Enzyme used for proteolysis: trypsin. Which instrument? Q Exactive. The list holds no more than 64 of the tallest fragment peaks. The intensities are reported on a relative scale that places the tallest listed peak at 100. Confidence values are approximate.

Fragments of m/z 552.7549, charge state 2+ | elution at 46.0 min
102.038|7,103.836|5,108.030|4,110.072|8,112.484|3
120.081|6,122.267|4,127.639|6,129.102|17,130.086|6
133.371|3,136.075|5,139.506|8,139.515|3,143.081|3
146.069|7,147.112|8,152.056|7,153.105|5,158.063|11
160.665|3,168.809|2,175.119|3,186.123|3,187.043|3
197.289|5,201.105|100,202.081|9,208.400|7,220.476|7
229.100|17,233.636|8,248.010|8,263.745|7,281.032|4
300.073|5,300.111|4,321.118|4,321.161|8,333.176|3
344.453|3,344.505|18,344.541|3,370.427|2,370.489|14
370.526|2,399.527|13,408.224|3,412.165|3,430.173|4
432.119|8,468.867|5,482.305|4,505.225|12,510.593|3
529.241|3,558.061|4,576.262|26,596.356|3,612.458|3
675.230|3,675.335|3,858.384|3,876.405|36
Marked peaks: 147.11 = y1 +K | 333.18 = y3 +GE | 505.23 = y5 +GD | 576.26 = y6 +A | 675.34 = y7 +V | 876.41 = y9 +SN | 229.10 = b2 +[Delta:H(2)C(2)]-CV | 430.17 = b4 +SN | 529.24 = b5 +V | 129.10 = y1-H2O | 130.09 = y1-NH3 | 858.38 = y9-H2O | 412.17 = b4-H2O | 102.04 = a1 | 201.11 = a2 | 202.08 = int SN
Suggested sequence: [Delta:H(2)C(2)]-CVSNVAGDGEK (0.85)
Modified residues: an acetaldehyde adduct on the N-terminus | Monoisotopic mass: 1103.4917 Da | Explained intensity: 50%